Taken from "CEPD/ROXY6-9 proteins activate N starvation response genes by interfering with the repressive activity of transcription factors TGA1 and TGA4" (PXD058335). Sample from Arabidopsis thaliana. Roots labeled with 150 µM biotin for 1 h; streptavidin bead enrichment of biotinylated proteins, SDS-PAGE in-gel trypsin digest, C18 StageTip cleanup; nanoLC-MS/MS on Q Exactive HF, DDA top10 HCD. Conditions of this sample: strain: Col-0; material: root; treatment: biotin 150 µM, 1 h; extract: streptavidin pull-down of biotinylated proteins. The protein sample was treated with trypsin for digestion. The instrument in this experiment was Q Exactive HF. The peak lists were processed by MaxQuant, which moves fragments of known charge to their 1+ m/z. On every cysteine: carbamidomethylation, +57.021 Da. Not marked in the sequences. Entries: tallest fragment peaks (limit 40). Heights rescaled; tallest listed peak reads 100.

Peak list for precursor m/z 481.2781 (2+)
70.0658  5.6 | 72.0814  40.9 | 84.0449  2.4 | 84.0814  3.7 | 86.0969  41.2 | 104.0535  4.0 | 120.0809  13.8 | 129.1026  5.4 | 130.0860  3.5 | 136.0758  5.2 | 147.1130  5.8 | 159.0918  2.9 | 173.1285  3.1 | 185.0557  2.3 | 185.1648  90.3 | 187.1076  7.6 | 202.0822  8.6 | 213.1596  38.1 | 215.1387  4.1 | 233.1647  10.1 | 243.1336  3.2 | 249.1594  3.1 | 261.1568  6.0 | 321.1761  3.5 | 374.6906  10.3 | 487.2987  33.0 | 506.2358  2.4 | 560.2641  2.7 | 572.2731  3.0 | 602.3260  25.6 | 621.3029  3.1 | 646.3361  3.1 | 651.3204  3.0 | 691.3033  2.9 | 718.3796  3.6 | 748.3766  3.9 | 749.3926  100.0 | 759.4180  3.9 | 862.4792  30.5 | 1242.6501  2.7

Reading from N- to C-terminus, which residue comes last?
Residue: lysine (K).

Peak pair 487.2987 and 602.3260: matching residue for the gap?
The residue mass of aspartate (D) is 115.0269, which matches the gap of 115.0273.

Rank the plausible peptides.
VLFDSRPK - 99%

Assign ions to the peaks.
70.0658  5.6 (imm(P)) | 72.0814  40.9 (imm(V)) | 84.0449  2.4 (?) | 84.0814  3.7 (imm(K-NH3)) | 86.0969  41.2 (imm(L/I)) | 104.0535  4.0 (?) | 120.0809  13.8 (imm(F)) | 129.1026  5.4 (y1-H2O+) | 130.0860  3.5 (y1-NH3+) | 136.0758  5.2 (?) | 147.1130  5.8 (y1+) | 159.0918  2.9 (?) | 173.1285  3.1 (?) | 185.0557  2.3 (?) | 185.1648  90.3 (a2+) | 187.1076  7.6 (?) | 202.0822  8.6 (?) | 213.1596  38.1 (b2+) | 215.1387  4.1 (?) | 233.1647  10.1 (?) | 243.1336  3.2 (?) | 249.1594  3.1 (?) | 261.1568  6.0 (?) | 321.1761  3.5 (?) | 374.6906  10.3 (?) | 487.2987  33.0 (y4+) | 506.2358  2.4 (internal FDSR) | 560.2641  2.7 (?) | 572.2731  3.0 (?) | 602.3260  25.6 (y5+) | 621.3029  3.1 (?) | 646.3361  3.1 (?) | 651.3204  3.0 (?) | 691.3033  2.9 (?) | 718.3796  3.6 (?) | 748.3766  3.9 (?) | 749.3926  100.0 (y6+) | 759.4180  3.9 (?) | 862.4792  30.5 (y7+) | 1242.6501  2.7 (?)

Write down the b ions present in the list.
b2.

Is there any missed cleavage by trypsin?
None present.

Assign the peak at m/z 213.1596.
mz=213.1596; ion=b2+; description=the first 2 residues (VL), charge 1+

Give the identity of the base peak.
m/z: 749.3926 | Ion: y6+ | Description: the last 6 residues (FDSRPK), charge 1+